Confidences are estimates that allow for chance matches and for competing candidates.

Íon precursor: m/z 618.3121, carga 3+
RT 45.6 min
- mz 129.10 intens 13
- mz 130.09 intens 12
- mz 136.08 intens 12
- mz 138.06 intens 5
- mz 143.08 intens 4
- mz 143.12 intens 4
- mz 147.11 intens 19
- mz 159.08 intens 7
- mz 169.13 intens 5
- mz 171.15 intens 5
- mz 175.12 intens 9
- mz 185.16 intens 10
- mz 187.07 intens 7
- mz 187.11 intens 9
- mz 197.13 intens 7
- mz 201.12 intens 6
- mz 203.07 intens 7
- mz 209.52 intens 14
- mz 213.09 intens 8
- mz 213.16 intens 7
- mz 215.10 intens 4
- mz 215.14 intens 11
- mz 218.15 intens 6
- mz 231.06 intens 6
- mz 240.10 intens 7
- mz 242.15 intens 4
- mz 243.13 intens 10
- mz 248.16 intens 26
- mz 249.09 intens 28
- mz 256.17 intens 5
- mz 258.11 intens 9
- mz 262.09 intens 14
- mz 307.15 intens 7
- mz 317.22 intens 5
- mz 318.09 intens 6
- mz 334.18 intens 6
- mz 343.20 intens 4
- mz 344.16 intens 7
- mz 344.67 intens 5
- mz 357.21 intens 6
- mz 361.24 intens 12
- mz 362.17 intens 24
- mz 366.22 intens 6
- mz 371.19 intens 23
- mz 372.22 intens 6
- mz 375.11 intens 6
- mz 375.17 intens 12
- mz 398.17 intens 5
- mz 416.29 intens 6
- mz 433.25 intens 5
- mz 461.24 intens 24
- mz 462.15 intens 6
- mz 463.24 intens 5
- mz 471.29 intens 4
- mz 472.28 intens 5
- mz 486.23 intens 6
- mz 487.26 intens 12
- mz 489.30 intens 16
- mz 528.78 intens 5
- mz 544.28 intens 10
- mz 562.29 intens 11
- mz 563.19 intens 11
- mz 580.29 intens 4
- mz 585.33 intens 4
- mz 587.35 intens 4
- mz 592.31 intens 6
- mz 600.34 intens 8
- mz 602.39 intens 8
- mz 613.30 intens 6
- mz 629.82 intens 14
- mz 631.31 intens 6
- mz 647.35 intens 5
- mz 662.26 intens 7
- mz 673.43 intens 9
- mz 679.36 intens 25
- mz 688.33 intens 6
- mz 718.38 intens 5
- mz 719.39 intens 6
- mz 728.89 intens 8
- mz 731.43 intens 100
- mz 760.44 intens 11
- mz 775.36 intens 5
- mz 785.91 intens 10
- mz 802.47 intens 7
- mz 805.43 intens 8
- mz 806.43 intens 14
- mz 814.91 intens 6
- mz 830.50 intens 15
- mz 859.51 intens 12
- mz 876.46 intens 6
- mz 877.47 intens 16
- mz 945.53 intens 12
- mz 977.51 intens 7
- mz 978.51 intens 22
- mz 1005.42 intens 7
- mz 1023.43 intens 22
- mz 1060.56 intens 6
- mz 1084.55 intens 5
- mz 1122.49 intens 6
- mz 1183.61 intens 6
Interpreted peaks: 147.11 -> y1, 248.16 -> y2, 361.24 -> y3, 489.30 -> y4, 731.43 -> y6, 366.22 -> y6(2+), 830.50 -> y7, 945.53 -> y8, 1060.56 -> y9, 249.09 -> b2, 362.17 -> b3, 461.24 -> b4, 562.29 -> b5, 1023.43 -> b10, 1122.49 -> b11, 129.10 -> y1-H2O, 130.09 -> y1-NH3, 471.29 -> y4-H2O, 472.28 -> y4-NH3, 600.34 -> y5-H2O, 357.21 -> y6-H2O(2+), 344.16 -> b3-H2O, 544.28 -> b5-H2O, 585.33 -> b6-CH4SO, 631.31 -> b6-H2O, 688.33 -> b7-H2O, 775.36 -> b8-H2O, 1005.42 -> b10-H2O, 334.18 -> a3, 433.25 -> a4, 185.16 -> int(IV-CO), 187.11 -> int(DV-CO), 197.13 -> int(TI-H2O), 201.12 -> int(VT), 203.07 -> int(SD), 213.16 -> int(IV), 215.10 -> int(DV), 215.14 -> int(TI), 231.06 -> int(DD), 240.10 -> int(EQ-H2O), 242.15 -> int(QI), 243.13 -> int(IE), 258.11 -> int(EQ), 318.09 -> int(SDD), 343.20 -> int(QIT), 371.19 -> int(IEQ), 375.11 -> int(GSDD)
Best candidate: M[+15.9949]TIVTSGSDDVIEQITK
Probability correct: 99%
Modified residues: oxidation on M1; Molecular formula: C77H133N19O31S; Matched intensity: 57%; Protein: Acetolactate synthase small subunit (ilvH, Q0KCU3); Position in protein: 46-62; Taxon: Cupriavidus necator
Apparently also in the isolation window: AAITASMVAELR, charge 2, m/z 616.84; its peaks: 143.08 -> b2, 175.12 -> y1, 256.17 -> b3, 587.35 -> y5, 805.43 -> y7, 876.46 -> y8, 977.51 -> y9

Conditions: Organism of origin: Cupriavidus necator H16. Experimental condition: strain: H16 (DSM 428); genome: GCA_000009285.2; material: whole cells; setting: chemostat steady state; medium: minimal medium, ammonium limitation (fructose carbon source); dilution rate: 0.25 per hour. The proteins had been digested by trypsin. Which instrument and fragmentation? Q Exactive HF and HCD.